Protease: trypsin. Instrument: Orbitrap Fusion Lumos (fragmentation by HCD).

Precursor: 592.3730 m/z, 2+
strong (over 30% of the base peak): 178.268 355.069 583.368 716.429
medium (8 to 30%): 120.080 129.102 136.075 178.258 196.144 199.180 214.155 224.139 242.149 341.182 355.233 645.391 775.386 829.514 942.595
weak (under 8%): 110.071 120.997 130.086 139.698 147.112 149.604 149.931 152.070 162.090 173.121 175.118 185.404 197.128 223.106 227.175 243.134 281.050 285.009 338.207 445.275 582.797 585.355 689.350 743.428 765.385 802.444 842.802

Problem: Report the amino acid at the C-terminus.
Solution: K, that is, lysine.

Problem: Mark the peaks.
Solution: y1 +K (147.11), y4 +GQL (445.28), y6 +SI (645.39), y7 +A (716.43), y8 +I (829.51), y9 +I (942.60), b2 +QL (242.15), b3 +I (355.23), y1-H2O (129.10), y1-NH3 (130.09), b2-H2O (224.14), b3-NH3 (338.21), a2 (214.16), parent-H2O²⁺ (583.37)

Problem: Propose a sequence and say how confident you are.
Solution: QLIIASIGQLK
Conf.: very high